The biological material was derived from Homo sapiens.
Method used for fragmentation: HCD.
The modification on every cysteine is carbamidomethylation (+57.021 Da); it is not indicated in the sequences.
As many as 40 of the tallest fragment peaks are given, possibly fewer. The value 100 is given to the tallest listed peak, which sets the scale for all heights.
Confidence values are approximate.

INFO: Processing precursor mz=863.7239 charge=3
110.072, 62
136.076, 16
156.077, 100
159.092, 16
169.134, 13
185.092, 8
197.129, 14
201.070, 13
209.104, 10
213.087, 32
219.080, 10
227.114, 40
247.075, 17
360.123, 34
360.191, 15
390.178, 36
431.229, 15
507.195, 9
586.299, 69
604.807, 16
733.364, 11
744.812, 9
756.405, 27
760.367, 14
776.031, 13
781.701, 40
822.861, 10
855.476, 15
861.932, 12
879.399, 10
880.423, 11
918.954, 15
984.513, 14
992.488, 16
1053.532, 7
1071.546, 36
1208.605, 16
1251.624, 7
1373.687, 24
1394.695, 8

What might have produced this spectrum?
1. MDPDM[Oxidation]FNGSIAWHSEVGLPVYAH - fairly confident, 95%
2. M[Oxidation]DPDMFNGSIAWHSEVGLPVYAH - doubtful, 5%

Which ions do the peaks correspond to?
immonium H (110.07); immonium Y (136.08); y1 (156.08); immonium W (159.09); internal PV-CO (169.13); internal DP-CO (185.09); internal PV (197.13); y2-H2O (209.10); internal DP (213.09); a2 (219.08); y2 (227.11); b2 (247.08); internal PDM[Oxidation] (360.12); internal PVY (360.19); y3 (390.18); internal PVYA (431.23); internal PDM[Oxidation]F (507.20); y5 (586.30); y11²⁺ (604.81); y13²⁺ (733.36); y7 (756.41); y21³⁺ (781.70); y8 (855.48); y16²⁺ (861.93); y17²⁺ (918.95); y9 (984.51); y18²⁺ (992.49); y10-H2O (1053.53); y10 (1071.55); y11 (1208.61); y12 (1394.70)